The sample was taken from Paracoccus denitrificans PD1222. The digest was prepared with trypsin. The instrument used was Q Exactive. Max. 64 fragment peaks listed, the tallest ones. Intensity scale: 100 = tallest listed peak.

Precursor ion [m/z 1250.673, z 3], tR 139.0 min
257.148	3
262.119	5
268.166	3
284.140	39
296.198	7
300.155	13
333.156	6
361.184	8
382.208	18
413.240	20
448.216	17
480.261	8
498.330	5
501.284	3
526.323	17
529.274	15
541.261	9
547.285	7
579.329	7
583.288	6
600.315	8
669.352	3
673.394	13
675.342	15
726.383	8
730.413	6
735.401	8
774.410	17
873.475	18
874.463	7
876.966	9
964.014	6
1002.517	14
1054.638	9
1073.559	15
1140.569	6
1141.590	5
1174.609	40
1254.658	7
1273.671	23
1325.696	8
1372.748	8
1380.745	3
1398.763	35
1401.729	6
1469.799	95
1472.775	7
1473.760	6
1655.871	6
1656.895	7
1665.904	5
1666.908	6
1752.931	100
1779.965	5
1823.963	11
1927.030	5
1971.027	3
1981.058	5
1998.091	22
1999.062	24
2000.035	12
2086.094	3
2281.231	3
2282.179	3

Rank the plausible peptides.
AVELLFGKPVGTGEPGLNFAPWPVVTAEVVQVSGER
ID confidence: secure, 99%
Could also be: none

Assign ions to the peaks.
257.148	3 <?>
262.119	5 <int(NF)>
268.166	3 <int(PGL)>
284.140	39 <int(PW)>
296.198	7 <int(PVV)>
300.155	13 <b3+>
333.156	6 <int(NFA)>
361.184	8 <y3+>
382.208	18 <int(PGLN)>
413.240	20 <b4+>
448.216	17 <y4+>
480.261	8 <int(PWPV)>
498.330	5 <a5+>
501.284	3 <?>
526.323	17 <b5+>
529.274	15 <y5-H2O+>
541.261	9 <int(PVGTGE)>
547.285	7 <y5+>
579.329	7 <int(PWPVV)>
583.288	6 <?>
600.315	8 <int(PGLNFA)>
669.352	3 <?>
673.394	13 <b6+>
675.342	15 <y6+>
726.383	8 <?>
730.413	6 <b7+>
735.401	8 <y14++>
774.410	17 <y7+>
873.475	18 <y8+>
874.463	7 <?>
876.966	9 <y16++>
964.014	6 <b19++>
1002.517	14 <y9+>
1054.638	9 <b10+>
1073.559	15 <y10+>
1140.569	6 <?>
1141.590	5 <?>
1174.609	40 <y11+>
1254.658	7 <?>
1273.671	23 <y12+>
1325.696	8 <?>
1372.748	8 <y13+>
1380.745	3 <b14-H2O+>
1398.763	35 <b14+>
1401.729	6 <?>
1469.799	95 <y14+>
1472.775	7 <?>
1473.760	6 <?>
1655.871	6 <y15+>
1656.895	7 <?>
1665.904	5 <b17+>
1666.908	6 <b17+ 13C>
1752.931	100 <y16+>
1779.965	5 <b18+>
1823.963	11 <y17+>
1927.030	5 <b19+>
1971.027	3 <y18+>
1981.058	5 <b20-NH3+>
1998.091	22 <b20+>
1999.062	24 <?>
2000.035	12 <?>
2086.094	3 <?>
2281.231	3 <?>
2282.179	3 <?>

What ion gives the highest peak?
The peak at m/z 1752.931 is the ion y16+, which here means the last 16 residues (PWPVVTAEVVQVSGER), charge 1+.